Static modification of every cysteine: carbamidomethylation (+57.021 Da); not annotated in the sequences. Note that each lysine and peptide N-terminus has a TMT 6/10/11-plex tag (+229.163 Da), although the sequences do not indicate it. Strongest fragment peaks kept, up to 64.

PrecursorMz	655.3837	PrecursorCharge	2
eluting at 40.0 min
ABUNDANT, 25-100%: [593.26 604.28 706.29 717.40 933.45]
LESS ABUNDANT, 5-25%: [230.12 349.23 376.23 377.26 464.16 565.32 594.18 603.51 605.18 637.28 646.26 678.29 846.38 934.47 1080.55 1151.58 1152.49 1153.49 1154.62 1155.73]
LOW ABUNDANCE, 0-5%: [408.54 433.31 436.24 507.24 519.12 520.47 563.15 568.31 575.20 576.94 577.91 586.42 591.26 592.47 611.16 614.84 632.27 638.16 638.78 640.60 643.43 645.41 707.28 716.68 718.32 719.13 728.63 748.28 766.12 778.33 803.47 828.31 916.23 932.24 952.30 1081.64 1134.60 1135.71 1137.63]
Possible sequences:
1. FSEIPMK [99%]
Modifications: only the fixed ones | Molecular formula: C55[13C]8H102N10[15N]2O15S | Theoretical neutral mass: 1308.7517 Da | Explained intensity: 68% | Backbone bonds with an ion: 6 of 6 | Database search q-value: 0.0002 | Measured neutral mass: 1308.753 Da | Order not shown by the fragments: none
What each peak is: 349.23 (a1), 376.23 (y1), 436.24 (a2), 464.16 (b2), 507.24 (y2), 565.32 (a3), 575.20 (b3-H2O), 586.42 (y3-H2O), 593.26 (b3), 594.18 (b3 isotope), 604.28 (y3), 605.18 (y3 isotope), 646.26 (prec-H2O++), 678.29 (a4), 706.29 (b4), 707.28 (b4 isotope), 717.40 (y4), 718.32 (y4 isotope), 846.38 (y5), 933.45 (y6), 934.47 (b6)

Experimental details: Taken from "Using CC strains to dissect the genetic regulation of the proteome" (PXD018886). The sample is from Mus musculus. Sample conditions: material: liver; strain: Collaborative Cross inbred strains (mixed); mixed: 10 Collaborative Cross mice of both sexes plus pooled reference channel. Protein digestion was performed with trypsin. Instrument: Orbitrap Fusion Lumos; fragmentation: CID. Low-resolution MS/MS; allow 0.5 m/z on fragment masses.